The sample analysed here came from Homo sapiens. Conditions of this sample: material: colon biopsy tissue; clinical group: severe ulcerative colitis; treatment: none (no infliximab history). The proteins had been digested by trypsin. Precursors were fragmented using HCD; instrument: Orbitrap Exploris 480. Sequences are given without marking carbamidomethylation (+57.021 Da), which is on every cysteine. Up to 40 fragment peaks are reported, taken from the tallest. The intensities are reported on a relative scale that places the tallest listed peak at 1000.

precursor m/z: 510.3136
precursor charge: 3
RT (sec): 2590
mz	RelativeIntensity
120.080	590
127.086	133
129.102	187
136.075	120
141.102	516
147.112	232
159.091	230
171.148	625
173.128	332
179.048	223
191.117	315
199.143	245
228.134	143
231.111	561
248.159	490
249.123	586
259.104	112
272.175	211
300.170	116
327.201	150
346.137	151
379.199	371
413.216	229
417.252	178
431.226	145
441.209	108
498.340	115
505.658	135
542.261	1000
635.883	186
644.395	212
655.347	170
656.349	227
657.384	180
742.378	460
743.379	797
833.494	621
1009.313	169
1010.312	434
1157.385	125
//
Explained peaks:
- y4, 498.34
- y7, 833.49
- y7 2+, 417.25
- b2, 199.14
- b3, 327.20
- y11-NH3 2+, 657.38
- a2, 171.15
Peptide call: VVQVVK(+43.01)PHTPLIR, probability 40%
Observed mass: 1527.919 Da